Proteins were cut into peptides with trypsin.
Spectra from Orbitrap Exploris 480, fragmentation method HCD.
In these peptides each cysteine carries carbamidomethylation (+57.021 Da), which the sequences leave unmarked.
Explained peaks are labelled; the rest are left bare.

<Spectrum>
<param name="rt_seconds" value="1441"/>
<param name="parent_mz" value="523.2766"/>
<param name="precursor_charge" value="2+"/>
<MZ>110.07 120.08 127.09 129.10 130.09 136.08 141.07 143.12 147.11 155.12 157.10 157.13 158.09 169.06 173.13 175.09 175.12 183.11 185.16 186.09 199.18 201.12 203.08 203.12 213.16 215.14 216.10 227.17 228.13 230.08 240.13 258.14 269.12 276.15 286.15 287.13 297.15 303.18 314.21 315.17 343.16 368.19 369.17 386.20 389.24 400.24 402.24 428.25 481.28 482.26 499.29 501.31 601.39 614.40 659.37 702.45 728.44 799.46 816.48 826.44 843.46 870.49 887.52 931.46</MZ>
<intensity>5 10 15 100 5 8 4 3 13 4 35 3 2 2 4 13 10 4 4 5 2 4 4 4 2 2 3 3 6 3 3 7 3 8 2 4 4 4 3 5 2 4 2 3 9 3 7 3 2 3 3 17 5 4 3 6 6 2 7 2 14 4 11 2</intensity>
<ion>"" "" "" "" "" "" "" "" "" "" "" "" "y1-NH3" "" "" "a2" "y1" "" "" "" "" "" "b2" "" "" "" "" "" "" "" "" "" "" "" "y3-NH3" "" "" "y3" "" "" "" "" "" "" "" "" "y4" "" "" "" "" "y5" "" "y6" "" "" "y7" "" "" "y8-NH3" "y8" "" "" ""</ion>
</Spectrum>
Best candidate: AMDNIVVGAR, probability 99%
Molecular formula: C43H76N14O14S | Mass error: +0.0 ppm | Share of listed intensity explained: 19% | Peptide ends: one end was not made by the enzyme | Order not shown by the fragments: A1-M2, G8-A9